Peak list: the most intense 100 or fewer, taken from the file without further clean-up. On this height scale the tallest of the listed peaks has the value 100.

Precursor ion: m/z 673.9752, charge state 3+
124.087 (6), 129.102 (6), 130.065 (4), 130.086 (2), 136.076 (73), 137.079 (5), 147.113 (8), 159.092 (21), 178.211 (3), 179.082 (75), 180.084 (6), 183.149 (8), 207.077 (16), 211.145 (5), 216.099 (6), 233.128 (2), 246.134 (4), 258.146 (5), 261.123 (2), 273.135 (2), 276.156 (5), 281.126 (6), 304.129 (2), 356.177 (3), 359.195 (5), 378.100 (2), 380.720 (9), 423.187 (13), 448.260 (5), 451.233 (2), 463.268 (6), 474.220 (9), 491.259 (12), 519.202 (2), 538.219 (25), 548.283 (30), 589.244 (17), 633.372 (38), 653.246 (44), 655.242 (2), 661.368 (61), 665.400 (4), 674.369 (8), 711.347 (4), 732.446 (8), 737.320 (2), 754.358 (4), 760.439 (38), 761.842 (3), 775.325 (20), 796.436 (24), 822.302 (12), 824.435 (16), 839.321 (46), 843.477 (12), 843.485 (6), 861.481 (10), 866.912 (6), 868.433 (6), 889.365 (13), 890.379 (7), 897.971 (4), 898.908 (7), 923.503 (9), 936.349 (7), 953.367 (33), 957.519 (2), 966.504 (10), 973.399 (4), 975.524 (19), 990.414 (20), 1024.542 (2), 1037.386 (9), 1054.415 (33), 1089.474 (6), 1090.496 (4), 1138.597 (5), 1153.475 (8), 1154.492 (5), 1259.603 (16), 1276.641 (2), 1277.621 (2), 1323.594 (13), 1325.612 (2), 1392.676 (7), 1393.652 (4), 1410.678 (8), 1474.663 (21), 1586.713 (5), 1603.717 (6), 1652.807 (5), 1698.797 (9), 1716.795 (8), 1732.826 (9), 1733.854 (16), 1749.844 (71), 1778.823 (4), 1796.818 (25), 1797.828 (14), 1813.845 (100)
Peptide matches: {"[Carbamyl]-YPIEHGIITNWDDM[Oxidation]EK": 0.90}
Modified residues: carbamylation on the N-terminus and oxidation on M14 | Theoretical neutral mass: 2018.9044 Da | Precursor mass error: -0.3 ppm | Explained intensity: 61% | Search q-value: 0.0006
Matched peaks: 1813.85 = y15, 179.08 = a1, 136.08 = Y immonium, 1749.84 = y15-CH4SO, 839.32 = y6, 653.25 = y5, 1054.42 = y8, 953.37 = y7, 1796.82 = y15-NH3, 538.22 = y4, 159.09 = W immonium, 1474.66 = y12, 990.41 = y8-CH4SO, 775.33 = y6-CH4SO, 589.24 = y5-CH4SO, 207.08 = b1, 1797.83 = y15-NH3 iso1, 889.37 = y7-CH4SO, 423.19 = y3, 822.30 = y6-NH3, 966.50 = b8, 474.22 = y4-CH4SO, 1037.39 = y8-NH3, 1716.80 = y14, 147.11 = y1, 183.15 = internal PI-CO, 936.35 = y7-NH3, 898.91 = y15-NH3^2, 180.08 = a1 iso1, 216.10 = internal TN, 129.10 = y1-H2O, 1603.72 = y13, 276.16 = y2, 359.20 = y3-CH4SO, 137.08 = Y immonium iso1, 258.15 = y2-H2O, 211.15 = internal PI, 378.10 = internal DDM[Oxidation], 519.20 = y8-NH3^2, 304.13 = b2, 130.09 = y1-NH3

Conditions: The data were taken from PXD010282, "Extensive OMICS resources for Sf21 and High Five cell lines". Species listed for the study: Spodoptera frugiperda and Trichoplusia ni. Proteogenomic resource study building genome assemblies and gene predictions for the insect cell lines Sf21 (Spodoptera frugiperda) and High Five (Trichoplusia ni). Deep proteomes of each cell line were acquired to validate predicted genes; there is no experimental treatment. Sample conditions: strain: High Five; material: cells; extract: tryptic peptides, high pH reversed-phase prefractionated; method: MaxQuant Andromeda peak list, HCD FTMS. Digested with trypsin. Note that fragments of known charge are reported as if singly charged.